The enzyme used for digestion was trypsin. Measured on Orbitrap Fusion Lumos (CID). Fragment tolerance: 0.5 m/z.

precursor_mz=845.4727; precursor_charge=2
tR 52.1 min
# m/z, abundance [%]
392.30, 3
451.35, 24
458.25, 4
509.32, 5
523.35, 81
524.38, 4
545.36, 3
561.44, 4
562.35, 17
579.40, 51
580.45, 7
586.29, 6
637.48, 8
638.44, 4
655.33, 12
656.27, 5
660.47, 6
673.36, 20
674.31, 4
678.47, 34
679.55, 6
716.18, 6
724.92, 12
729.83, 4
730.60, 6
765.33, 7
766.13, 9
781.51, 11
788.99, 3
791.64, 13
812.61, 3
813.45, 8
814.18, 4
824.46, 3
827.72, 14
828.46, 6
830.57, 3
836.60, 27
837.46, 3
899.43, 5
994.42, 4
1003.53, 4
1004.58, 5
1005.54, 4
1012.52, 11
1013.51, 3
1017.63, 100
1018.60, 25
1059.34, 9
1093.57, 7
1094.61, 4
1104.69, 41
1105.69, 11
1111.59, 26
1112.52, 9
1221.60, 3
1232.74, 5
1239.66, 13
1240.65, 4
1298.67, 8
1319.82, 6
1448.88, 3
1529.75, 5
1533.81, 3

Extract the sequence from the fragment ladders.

Precursor m/z 845.4727, charge 2+, neutral mass 1688.931 Da.

From the C-terminus, the y series, with water plus one proton (19.018) as its origin:
y1 451.35: +432.33 = K(+304.21)
y2 579.40: +128.05 = Q
y3 678.47: +99.07 = V
y4 791.64: +113.17 = L/I
y6 1017.63: +225.99 = a mass that would fit E + P, or L/I + L/I
y7 1104.69: +87.06 = S
y8 1232.74: +128.05 = Q
y9 1319.82: +87.08 = S
y10 1448.88: +129.06 = E
Last y ion to MH+: 241.06 = a mass that would fit L/I + Q

The b series goes from the N-terminus, and its starting value is a proton (1.007):
b(n) 458.25: +457.24 = an open gap
b(n) 586.29: +128.04 = Q
b(n) 673.36: +87.07 = S
b(n) 899.43: +226.07 = a mass that would fit E + P, or L/I + L/I
b(n) 1012.52: +113.09 = L/I
b(n) 1111.59: +99.07 = V
b(n) 1239.66: +128.07 = Q
Beyond the last b ion, up to the whole peptide (MH+, less water): 432.27 = K(+304.21)

What the steps support is {241.06}ESQS{226.07}LVQK(+304.21); they leave the rest open. Any L could be I.

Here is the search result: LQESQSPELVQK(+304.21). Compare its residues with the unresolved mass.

The gap of 241.06 is LQ, calculated 241.143.
The gap of 226.07 is PE, calculated 226.095.
The whole peptide comes to 1688.927 Da, against 1688.931 measured.

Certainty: near certain, 99%
What each peak is: 451.35: y1, 458.25: b4, 509.32: y6^2+, 561.44: y2-H2O, 562.35: y2-NH3, 579.40: y2, 580.45: y2 13C, 586.29: b5, 655.33: b6-H2O, 673.36: b6, 674.31: b6 13C, 678.47: y3, 679.55: y3 13C, 724.92: y10^2+, 788.99: y11^2+, 791.64: y4, 836.60: precursor-H2O^2+, 899.43: b8, 994.42: b9-H2O, 1012.52: b9, 1013.51: b9 13C, 1017.63: y6, 1018.60: y6 13C, 1093.57: b10-H2O, 1104.69: y7, 1105.69: y7 13C, 1111.59: b10, 1112.52: b10 13C, 1221.60: b11-H2O, 1232.74: y8, 1239.66: b11, 1240.65: b11 13C, 1319.82: y9, 1448.88: y10